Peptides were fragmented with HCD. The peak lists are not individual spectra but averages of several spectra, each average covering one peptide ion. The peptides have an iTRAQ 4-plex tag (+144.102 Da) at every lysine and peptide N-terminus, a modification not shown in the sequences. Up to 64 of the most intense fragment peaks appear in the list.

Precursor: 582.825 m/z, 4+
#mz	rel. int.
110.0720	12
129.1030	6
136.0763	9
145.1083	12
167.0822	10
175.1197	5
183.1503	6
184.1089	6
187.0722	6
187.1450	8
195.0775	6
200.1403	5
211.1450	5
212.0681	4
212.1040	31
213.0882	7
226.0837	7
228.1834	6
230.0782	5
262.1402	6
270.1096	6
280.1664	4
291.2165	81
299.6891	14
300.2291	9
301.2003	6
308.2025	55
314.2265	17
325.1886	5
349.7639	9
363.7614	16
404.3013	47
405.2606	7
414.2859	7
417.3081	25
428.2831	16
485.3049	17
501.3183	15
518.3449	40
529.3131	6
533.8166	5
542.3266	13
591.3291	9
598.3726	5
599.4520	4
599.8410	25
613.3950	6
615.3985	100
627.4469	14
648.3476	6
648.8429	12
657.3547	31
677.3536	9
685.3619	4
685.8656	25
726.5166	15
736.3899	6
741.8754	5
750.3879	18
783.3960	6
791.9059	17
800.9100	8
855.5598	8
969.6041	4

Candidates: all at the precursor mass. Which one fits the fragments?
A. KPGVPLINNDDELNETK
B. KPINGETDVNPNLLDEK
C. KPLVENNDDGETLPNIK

Chosen: C (KPLVENNDDGETLPNIK). Compare the matched b and y ions: 2 for A, 5 for B and 20 for C.

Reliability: 99%
Labelled peaks:
615.3985	y4
291.2165	y1
308.2025	y4 2+
404.3013	y2
518.3449	y3
657.3547	b9 2+
212.1040	int. PN
599.8410	b8 2+
417.3081	b1
685.8656	b10 2+
750.3879	b11 2+
791.9059	b12-H2O 2+
314.2265	b3 2+
485.3049	b6 2+
363.7614	b4 2+
428.2831	b5 2+
501.3183	y3-NH3
726.5166	b4
299.6891	y4-NH3 2+
627.4469	b3
542.3266	b7 2+
648.8429	b9-NH3 2+
145.1083	intact tag
677.3536	b10-NH3 2+
591.3291	b8-NH3 2+
855.5598	b5
800.9100	b12 2+
187.0722	int. GE
184.1089	int. PN-CO
648.3476	b9-H2O 2+
183.1503	int. PL-CO
598.3726	y4-NH3
741.8754	b11-NH3 2+
211.1450	int. PL
230.0782	int. ND
533.8166	b7-NH3 2+
325.1886	int. LPN
599.4520	a3
969.6041	b6